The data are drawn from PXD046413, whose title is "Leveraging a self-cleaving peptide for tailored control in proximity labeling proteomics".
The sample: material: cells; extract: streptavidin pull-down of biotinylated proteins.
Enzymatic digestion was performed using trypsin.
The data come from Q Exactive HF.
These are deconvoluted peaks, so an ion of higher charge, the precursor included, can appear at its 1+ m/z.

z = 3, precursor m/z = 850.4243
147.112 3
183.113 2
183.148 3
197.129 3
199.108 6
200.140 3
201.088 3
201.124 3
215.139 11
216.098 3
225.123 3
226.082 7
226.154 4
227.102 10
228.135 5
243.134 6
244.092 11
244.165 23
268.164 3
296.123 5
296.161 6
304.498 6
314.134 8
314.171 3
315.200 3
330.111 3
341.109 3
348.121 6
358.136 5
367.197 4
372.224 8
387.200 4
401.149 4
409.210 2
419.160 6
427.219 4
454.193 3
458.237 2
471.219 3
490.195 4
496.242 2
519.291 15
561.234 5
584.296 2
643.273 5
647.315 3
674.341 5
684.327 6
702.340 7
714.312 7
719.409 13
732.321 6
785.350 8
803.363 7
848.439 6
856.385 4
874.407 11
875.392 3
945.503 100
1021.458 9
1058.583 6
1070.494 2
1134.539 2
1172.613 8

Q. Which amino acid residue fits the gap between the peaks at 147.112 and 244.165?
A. The gap amounts to 97.053; the matching residue is proline (P) at residue mass 97.053.

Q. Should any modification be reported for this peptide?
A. Yes. Reportable: oxidation on M6.

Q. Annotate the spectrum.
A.
147.112 → y1 +K
244.165 → y2 +P
315.200 → y3 +A
372.224 → y4 +G
519.291 → y5 +F
719.409 → y7 +SI
848.439 → y8 +E
945.503 → y9 +P
1058.583 → y10 +L
1172.613 → y11 +N
243.134 → b2 +EL
314.171 → b3 +A
732.321 → b7
803.363 → b8 +A
874.407 → b9 +A
1021.458 → b10 +F
1134.539 → b11 +L
226.154 → y2-H2O
225.123 → b2-H2O
296.161 → b3-H2O
367.197 → b4-H2O
496.242 → b5-H2O
643.273 → b6-H2O
714.312 → b7-H2O
785.350 → b8-H2O
856.385 → b9-H2O
215.139 → a2
183.113 → internal SI-H2O
199.108 → internal PE-CO
200.140 → internal LN-CO
201.088 → internal AE
201.124 → internal SI
216.098 → internal NE-CO
226.082 → internal NE-H2O
227.102 → internal PE
228.135 → internal LN
244.092 → internal NE
296.123 → internal PES-H2O
314.134 → internal PES
330.111 → internal AEM(ox)-H2O
348.121 → internal AEM(ox)
358.136 → internal NEN
419.160 → internal AAEM(ox)
427.219 → internal LPES
471.219 → internal LNEN

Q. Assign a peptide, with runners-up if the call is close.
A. ELAAEM(ox)AAAFLNENLPESIFGAPK
Conf.: 99%